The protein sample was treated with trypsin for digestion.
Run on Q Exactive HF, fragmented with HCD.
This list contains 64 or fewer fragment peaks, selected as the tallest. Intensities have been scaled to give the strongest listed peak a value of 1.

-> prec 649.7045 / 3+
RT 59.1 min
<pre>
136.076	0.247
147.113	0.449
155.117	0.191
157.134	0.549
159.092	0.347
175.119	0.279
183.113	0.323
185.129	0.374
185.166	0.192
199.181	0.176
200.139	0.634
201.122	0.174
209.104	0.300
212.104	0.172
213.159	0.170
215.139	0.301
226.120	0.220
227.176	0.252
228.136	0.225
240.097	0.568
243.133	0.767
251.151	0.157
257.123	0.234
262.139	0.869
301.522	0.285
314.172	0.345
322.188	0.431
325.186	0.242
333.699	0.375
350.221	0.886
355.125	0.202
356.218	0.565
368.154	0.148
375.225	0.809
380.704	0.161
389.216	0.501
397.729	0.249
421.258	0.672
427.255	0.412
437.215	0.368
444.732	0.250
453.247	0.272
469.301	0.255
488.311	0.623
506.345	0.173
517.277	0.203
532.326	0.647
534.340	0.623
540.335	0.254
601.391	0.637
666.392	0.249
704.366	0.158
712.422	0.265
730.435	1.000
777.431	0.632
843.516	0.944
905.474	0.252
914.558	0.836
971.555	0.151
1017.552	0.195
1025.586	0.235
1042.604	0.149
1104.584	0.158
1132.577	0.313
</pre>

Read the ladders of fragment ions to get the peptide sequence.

The neutral mass of the precursor (m/z 649.7045, 3+) is 1946.092 Da.

y ladder, read from the C-terminal end, beginning with water plus a proton (19.018):
y1 147.113: +128.095 = K
y2 262.139: +115.026 = D
y3 375.225: +113.086 = L/I
y4 488.311: +113.086 = L/I
y5 601.391: +113.080 = L/I
y6 730.435: +129.044 = E
y7 843.516: +113.081 = L/I
y8 914.558: +71.042 = A
y9 1042.604: +128.046 = Q
Last y ion to MH+: 904.49 = an open gap

Stepping through the b ions from the N-terminus, beginning from a proton (1.007):
b2 213.159: +212.152 = possibly L/I + V (order not shown)
b3 350.221: +137.062 = H
b4 421.258: +71.037 = A
b5 534.340: +113.082 = L/I
b7 777.431: +243.091 = possibly D + Q, or E + N, or G + W (order not shown)
b8 905.474: +128.043 = Q
b10 1104.584: +199.110 = possibly A + Q (order not shown)

That gives <212.152>HAL<243.091>QQALELLLDK; these steps do not settle the rest. Read L as L or I.

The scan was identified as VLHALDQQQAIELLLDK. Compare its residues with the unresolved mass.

VL accounts for the 212.152 gap (calc. 212.152).
DQ accounts for the 243.091 gap (calc. 243.086).
The peptide's calculated mass is 1946.084 Da.

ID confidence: 0.99
Peak labels:
- 147.113: y1
- 157.134: int(AL-CO)
- 185.129: int(AL)
- 185.166: a2
- 199.181: int(LL-CO)
- 209.104: int(HA)
- 213.159: b2
- 215.139: int(IE-CO)
- 227.176: int(LL)
- 243.133: int(IE)
- 251.151: int(LH)
- 257.123: int(QQ)
- 262.139: y2
- 314.172: int(AIE)
- 322.188: int(LHA)
- 325.186: b6 2+
- 350.221: b3
- 356.218: int(IEL)
- 375.225: y3
- 380.704: b7-NH3 2+
- 389.216: b7 2+
- 421.258: b4
- 427.255: int(AIEL)
- 437.215: int(HALD)
- 444.732: b8-NH3 2+
- 453.247: b8 2+
- 469.301: int(IELL)
- 488.311: y4
- 506.345: a5
- 517.277: b9 2+
- 534.340: b5
- 601.391: y5
- 712.422: y6-H2O
- 730.435: y6
- 777.431: b7
- 843.516: y7
- 905.474: b8
- 914.558: y8
- 1025.586: y9-NH3
- 1042.604: y9
- 1104.584: b10